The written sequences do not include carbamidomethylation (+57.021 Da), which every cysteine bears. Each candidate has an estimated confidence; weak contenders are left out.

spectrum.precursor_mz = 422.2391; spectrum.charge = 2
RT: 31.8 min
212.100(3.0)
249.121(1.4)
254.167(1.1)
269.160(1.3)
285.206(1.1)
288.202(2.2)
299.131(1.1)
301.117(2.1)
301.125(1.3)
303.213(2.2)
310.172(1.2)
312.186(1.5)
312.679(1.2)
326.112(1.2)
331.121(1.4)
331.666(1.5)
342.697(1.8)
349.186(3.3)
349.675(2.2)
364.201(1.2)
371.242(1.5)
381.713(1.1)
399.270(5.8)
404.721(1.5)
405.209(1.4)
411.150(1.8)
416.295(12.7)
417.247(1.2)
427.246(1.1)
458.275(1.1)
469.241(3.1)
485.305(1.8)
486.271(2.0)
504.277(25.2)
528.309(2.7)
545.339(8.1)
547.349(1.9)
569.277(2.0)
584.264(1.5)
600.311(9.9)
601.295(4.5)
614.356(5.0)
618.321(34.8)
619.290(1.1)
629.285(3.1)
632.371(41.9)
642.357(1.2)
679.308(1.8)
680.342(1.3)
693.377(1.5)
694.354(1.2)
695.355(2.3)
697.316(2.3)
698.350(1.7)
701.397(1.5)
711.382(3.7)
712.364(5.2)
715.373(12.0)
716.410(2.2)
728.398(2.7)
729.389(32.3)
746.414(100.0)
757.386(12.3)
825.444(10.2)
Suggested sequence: PNSELRK
Estimated confidence: confident
Formula: C35H62N12O12
Error: +3.1 ppm
Bond coverage: 6 of 6
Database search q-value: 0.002
Neutral mass: 842.464 Da
Termini: one end was not made by the enzyme
Ions assigned:
303.213,y2 +RK
416.295,y3 +L
545.339,y4 +E
632.371,y5 +S
746.414,y6 +N
212.100,b2 +PN
299.131,b3 +S
349.186,b6 2+ +ELR
399.270,y3-NH3
528.309,y4-NH3
614.356,y5-H2O
728.398,y6-H2O
729.389,y6-NH3
411.150,b4-NH3
680.342,b6-NH3
331.121,internal-NSE

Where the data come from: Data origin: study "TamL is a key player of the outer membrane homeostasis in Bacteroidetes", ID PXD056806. Organism of origin: Flavobacterium johnsoniae. Outer membrane or OMV proteins digested by FASP with trypsin; nanoLC (C18 Aurora 25 cm, 60 min gradient) on timsTOF Pro with DDA-PASEF. Sample details: medium: CYE medium. The proteins were cleaved with trypsin. Source instrument: timsTOF Pro.